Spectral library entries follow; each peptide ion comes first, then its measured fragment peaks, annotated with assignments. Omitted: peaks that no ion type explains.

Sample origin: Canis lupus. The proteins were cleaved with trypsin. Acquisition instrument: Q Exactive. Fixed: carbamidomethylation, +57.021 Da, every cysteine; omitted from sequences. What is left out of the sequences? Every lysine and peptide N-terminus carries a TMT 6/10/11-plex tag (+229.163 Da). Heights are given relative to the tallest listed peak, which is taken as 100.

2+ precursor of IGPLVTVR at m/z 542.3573
112.087;8% imm R-NH3
155.081;7% int(GP)
158.092;14% y1-NH3
173.128;11% int(VT-CO)
175.119;73% y1
201.123;10% int(VT)
230.170;100% cleaved tag
257.160;9% y2-NH3
268.165;8% int(GPL)
315.259;23% a1
343.254;23% b1
358.209;7% y3-NH3
400.275;19% b2
582.416;10% a4
610.412;31% b4
681.488;7% a5
684.440;8% y6
709.481;20% b5
724.430;6% y7-NH3
741.460;37% y7
792.521;8% b6-H2O
810.527;15% b6
Posterior probability: 0.99

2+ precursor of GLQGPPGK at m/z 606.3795
230.170;100% cleaved tag
287.192;13% b1
372.282;12% a2
376.276;34% y1
400.275;14% b2
500.339;6% a3
528.337;19% b3
530.351;12% y3
585.356;16% b4
597.866;5% prec-NH3++
627.404;21% y4
684.424;22% y5
812.479;5% y6
Posterior probability: 0.99

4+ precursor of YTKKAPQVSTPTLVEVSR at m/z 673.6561
136.076;15% imm Y
171.113;15% int(TP-CO)
175.119;75% y1
199.108;16% int(TP)
230.171;100% cleaved tag
361.220;25% y3
450.761;21% y8++
490.262;25% y4
502.320;62% b7+++
535.343;36% b8+++
564.355;52% b9+++
598.037;44% b10+++
669.404;24% prec-NH3++++
669.658;15% prec-NH3++++ M+1
702.417;34% y6
752.977;20% b7++
803.461;29% y7
896.553;18% b10++
900.517;69% y8
1088.594;19% y10
Posterior probability: 0.99

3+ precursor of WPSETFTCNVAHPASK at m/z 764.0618
110.071;84% imm H
120.081;20% imm F
133.043;9% imm C(cam)
181.108;6% int(AH-CO)
209.104;7% int(AH)
230.170;82% cleaved tag
316.202;7% y4++
375.726;7% y5-H2O++
376.275;27% y1
388.254;8% a1
416.249;26% b1
463.308;14% y2
534.345;12% y3
631.398;100% y4
729.378;8% b4
768.456;8% y5
830.420;15% b5
839.494;8% y6
937.966;8% y15++
977.493;9% b6
1078.543;8% b7
1352.614;8% b9
1522.725;11% b11
Posterior probability: 0.99

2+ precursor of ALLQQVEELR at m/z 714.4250
101.071;19% imm Q
102.055;37% imm E
175.119;61% y1
230.170;100% cleaved tag
273.212;21% a1
288.203;61% y2
301.208;45% b1
414.291;36% b2
527.375;25% b3
655.435;23% b4
783.494;24% b5
1014.558;17% y8
1140.650;17% b8
Posterior probability: 0.99